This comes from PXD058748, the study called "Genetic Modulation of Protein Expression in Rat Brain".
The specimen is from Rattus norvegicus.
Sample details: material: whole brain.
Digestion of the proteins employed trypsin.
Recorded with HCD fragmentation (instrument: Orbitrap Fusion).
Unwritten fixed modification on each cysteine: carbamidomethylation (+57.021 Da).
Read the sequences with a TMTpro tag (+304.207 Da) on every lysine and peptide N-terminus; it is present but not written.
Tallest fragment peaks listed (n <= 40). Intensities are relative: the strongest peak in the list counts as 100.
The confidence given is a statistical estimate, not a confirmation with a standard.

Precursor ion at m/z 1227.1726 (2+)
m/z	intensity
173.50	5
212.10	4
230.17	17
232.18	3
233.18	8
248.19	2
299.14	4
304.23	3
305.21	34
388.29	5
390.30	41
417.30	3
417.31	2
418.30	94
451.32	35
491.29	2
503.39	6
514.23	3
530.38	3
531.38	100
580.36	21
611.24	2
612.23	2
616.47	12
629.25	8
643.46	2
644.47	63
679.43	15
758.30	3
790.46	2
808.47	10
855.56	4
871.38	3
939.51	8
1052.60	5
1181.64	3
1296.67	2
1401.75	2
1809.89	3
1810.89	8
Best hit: ILLPNSSQDELMEVEK
ID confidence: near certain, 99%
Close rivals: none found
Molecular formula: C95[13C]14H183N21[15N]4O35S; Theoretical neutral mass: 2452.3380 Da; Precursor error: -3.0 ppm; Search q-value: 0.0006; Source protein: Serine/arginine repetitive matrix 2 (Srrm2, A0A8I6A2Y2); Protein positions: 1190-1205; Residues the ladder does not order: P4-N5, S6-Q8
Annotation: 212.10 [int(PN)], 299.14 [int(PNS)], 305.21 [whole tag], 390.30 [a1], 418.30 [b1], 451.32 [y1], 503.39 [a2], 514.23 [int(PNSSQ)], 531.38 [b2], 580.36 [y2], 616.47 [a3], 629.25 [int(PNSSQD)], 644.47 [b3], 679.43 [y3], 790.46 [y4-18], 808.47 [y4], 855.56 [b5], 939.51 [y5], 1052.60 [y6], 1181.64 [y7], 1296.67 [y8], 1401.75 [b10], 1809.89 [y13]